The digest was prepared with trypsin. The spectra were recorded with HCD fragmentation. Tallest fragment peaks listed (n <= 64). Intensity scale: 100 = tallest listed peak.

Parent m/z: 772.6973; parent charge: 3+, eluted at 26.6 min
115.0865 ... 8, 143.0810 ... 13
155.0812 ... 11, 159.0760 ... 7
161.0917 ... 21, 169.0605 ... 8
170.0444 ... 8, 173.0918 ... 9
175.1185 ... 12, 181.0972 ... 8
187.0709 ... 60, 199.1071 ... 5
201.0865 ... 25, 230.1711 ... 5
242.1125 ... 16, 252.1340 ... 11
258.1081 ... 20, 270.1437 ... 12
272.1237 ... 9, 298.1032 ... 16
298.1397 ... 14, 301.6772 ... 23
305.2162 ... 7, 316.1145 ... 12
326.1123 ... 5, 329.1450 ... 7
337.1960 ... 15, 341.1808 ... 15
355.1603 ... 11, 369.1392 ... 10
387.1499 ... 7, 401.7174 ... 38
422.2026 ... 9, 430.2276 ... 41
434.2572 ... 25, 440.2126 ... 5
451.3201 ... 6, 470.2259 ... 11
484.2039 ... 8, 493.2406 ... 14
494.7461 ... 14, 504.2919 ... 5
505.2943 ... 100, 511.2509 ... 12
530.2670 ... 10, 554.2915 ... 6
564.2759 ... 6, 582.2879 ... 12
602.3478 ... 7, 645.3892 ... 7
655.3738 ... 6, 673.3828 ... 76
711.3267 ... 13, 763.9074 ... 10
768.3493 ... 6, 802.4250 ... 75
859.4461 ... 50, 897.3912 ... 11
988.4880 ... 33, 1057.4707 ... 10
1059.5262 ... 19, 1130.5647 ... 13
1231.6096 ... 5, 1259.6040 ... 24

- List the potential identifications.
  [TMTpro]-EAPAEGEAAEPGSPTAAEGEAA (prob. 99%)

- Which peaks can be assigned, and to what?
  161.0917 y2, 1057.4707 y12, 434.2572 b1, 505.2943 b2, 602.3478 b3, 673.3828 b4, 802.4250 b5, 859.4461 b6, 988.4880 b7, 1059.5262 b8, 1130.5647 b9, 1259.6040 b10, 143.0810 y2-18, 272.1237 y3-18, 329.1450 y4-18, 655.3738 b4-18, 645.3892 a4, 1231.6096 a10, 155.0812 internal PG, 159.0760 internal EG-28, 169.0605 internal EG-18, 173.0918 internal TA, 181.0972 internal PT-18, 187.0709 internal EG, 199.1071 internal PT, 201.0865 internal AE, 242.1125 internal PGS, 252.1340 internal PTA-18, 258.1081 internal AEG, 270.1437 internal PTA, 298.1032 internal EGE-18, 298.1397 internal PAE, 316.1145 internal EGE, 341.1808 internal PTAA, 355.1603 internal PAEG, 387.1499 internal AEGE, 440.2126 internal PGSPT, 470.2259 internal PTAAE, 484.2039 internal PAEGE, 511.2509 internal PGSPTA, 305.2162 whole tag

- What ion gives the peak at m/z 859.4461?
  The signal at m/z 859.4461 corresponds to b6, namely the first 6 residues (EAPAEG), charge 1+.

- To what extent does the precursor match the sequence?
  m/z (calc) = 772.6981; error = -1.1 ppm.